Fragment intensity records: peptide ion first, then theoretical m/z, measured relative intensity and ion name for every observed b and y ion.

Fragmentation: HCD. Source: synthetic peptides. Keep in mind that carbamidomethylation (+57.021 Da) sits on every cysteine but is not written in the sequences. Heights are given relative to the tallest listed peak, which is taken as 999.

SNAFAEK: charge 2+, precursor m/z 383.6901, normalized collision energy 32
147.113 999 y1
202.082 330 b2
273.119 40 b3
276.155 210 y2
347.193 420 y3
494.261 200 y4
565.298 240 y5
679.341 40 y6

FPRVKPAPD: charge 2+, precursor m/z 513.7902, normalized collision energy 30
231.098 999 y2
302.135 50 y3
314.700 10 b5 2+
363.227 120 b6 2+
398.745 130 b7 2+
399.187 50 y4
401.230 20 b3
440.256 50 y8 2+
447.271 140 b8 2+
500.298 20 b4
626.351 110 y6
628.393 180 b5
725.446 20 b6
796.483 629 b7

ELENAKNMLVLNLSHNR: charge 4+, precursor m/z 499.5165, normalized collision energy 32
175.119 80 y1
213.614 50 y3 2+
243.134 70 b2
257.130 70 y4 2+
289.162 150 y2
313.672 110 y5 2+
370.694 390 y6 2+
426.221 360 y3
427.236 819 y7 2+
476.770 799 y8 2+
480.270 40 y12 3+
503.949 40 y13 3+
513.253 999 y4
533.312 300 y9 2+
541.963 100 y14 3+
557.257 40 b5
584.977 50 y15 3+
598.832 70 y10 2+
622.672 10 y16 3+
626.337 519 y5
628.339 30 b11 2+
655.854 90 y11 2+
719.901 30 y12 2+
740.380 969 y6
755.420 30 y13 2+
799.394 30 b7
853.464 470 y7
930.435 40 b8
952.532 100 y8